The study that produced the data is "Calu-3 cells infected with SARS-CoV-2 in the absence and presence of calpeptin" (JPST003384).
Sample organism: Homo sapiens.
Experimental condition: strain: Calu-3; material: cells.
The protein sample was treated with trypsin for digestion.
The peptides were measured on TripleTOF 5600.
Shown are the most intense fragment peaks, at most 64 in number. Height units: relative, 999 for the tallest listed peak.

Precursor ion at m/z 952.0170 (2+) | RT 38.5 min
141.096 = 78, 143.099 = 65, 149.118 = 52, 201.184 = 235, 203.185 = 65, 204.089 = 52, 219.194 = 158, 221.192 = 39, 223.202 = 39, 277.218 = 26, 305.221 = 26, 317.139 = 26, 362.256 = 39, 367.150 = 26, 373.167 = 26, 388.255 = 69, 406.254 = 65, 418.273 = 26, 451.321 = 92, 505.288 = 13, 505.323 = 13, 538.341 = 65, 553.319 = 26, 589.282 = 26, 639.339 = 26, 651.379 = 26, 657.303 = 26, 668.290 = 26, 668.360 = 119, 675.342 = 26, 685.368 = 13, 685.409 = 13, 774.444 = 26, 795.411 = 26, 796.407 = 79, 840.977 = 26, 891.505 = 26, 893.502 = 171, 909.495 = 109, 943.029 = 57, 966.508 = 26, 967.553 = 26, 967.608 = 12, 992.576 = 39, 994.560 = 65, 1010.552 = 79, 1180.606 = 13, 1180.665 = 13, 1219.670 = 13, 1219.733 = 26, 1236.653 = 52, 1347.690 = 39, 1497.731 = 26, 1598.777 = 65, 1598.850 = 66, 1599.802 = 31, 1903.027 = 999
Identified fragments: 451.321 is y1 | 538.341 is y2 | 893.502 is y5 | 406.254 is b1 | 553.319 is b2 | 668.360 is b3 | 796.407 is b4 | 909.495 is b5 | 1010.552 is b6 | 1236.653 is b8 | 891.505 is b5-H2O | 1347.690 is b9-H2O | 943.029 is p-H2O^2+ | 1903.027 is p
Suggested sequence: [iTRAQ8plex]-TFDQLTPEESK[iTRAQ8plex] (prob. 0.99)
Modified residues: an iTRAQ 8-plex tag on the N-terminus and an iTRAQ 8-plex tag on K11
Chemical formula: C70[13C]14H135N19[15N]2O28
Calculated mass: 1902.0196 Da
Mass error: -0.1 ppm
Bonds covered: 9 of 10
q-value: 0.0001
Protein: Calumenin (CALU, O43852)
Order taken from the database: P7-E8